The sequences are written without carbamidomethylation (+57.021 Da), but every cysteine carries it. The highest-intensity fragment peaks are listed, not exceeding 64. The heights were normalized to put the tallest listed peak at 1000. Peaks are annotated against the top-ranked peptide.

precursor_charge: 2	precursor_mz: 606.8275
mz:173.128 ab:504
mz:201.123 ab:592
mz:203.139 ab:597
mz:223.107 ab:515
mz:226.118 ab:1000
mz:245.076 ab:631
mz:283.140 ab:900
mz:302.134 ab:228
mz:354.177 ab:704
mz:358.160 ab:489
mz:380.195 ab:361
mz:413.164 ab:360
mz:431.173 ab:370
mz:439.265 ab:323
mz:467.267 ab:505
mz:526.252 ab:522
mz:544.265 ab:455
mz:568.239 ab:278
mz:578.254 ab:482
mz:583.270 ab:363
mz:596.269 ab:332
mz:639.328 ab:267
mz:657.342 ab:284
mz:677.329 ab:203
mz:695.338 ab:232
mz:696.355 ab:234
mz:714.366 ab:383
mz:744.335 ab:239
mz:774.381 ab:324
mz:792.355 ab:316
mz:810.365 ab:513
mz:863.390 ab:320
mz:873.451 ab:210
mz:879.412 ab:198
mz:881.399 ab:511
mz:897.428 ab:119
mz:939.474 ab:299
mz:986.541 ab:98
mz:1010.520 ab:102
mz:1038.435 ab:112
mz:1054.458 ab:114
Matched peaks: 203.139 [y2 +LA], 201.123 [b2 +IS], 544.265 [b5 +VDE], 657.342 [b6 +I], 714.366 [b7 +G], 939.474 [b9 +PQ], 1010.520 [b10 +A], 526.252 [b5-H2O], 639.328 [b6-H2O], 696.355 [b7-H2O], 173.128 [a2], 283.140 [int(GPQ)], 302.134 [int(SVD)], 354.177 [int(GPQA)], 358.160 [int(DEI)]
Ranked matches: {"ISVDEIGPQALA": "almost certain, 99%"}
Formula: C53H89N13O19
Calculated monoisotopic mass: 1211.6398 Da
Precursor error: +0.6 ppm
Explained intensity: 42%
Bonds covered: 6 of 11
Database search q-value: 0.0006
Order not shown by the fragments: I1-S2, V3-E5, P8-Q9, L11-A12

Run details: Organism of origin: Salmo salar. Conditions of this sample: material: blood plasma. Enzyme: trypsin. The measurements were made on Q Exactive.